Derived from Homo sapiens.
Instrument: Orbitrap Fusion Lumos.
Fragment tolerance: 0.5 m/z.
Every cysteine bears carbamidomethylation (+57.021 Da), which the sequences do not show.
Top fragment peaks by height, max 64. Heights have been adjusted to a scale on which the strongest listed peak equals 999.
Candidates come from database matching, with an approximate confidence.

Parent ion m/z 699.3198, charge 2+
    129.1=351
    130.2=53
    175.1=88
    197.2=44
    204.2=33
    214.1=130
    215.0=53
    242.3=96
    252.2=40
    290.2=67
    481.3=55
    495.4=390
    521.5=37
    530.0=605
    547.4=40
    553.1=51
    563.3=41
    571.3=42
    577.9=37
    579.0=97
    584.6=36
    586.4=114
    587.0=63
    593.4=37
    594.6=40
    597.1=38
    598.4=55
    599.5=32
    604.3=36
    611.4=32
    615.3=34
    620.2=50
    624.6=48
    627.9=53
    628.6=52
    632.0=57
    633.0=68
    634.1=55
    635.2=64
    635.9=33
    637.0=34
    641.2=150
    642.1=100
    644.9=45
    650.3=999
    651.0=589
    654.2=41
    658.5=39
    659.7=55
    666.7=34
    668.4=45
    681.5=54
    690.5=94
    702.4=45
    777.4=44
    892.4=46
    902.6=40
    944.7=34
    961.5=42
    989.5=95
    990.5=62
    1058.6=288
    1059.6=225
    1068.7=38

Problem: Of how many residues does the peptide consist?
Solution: Length: 11 residues.

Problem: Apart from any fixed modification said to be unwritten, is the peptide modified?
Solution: Modified: yes (phosphorylation on S4).

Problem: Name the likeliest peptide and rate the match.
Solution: KLPS[Phospho]DTEKEDR [99%]

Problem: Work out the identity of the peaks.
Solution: 175.1: y1; 214.1: a2; 242.3: b2; 290.2: y2; 530.0: y9-H3PO4++ or y8++; 547.4: y4; 579.0: y9++; 586.4: y10-H3PO4++; 604.3: b5-NH3; 624.6: b6-H3PO4; 650.3: p-H3PO4++; 658.5: y5-H2O; 690.5: p-H2O++; 777.4: y6; 892.4: y7; 1058.6: y9-H3PO4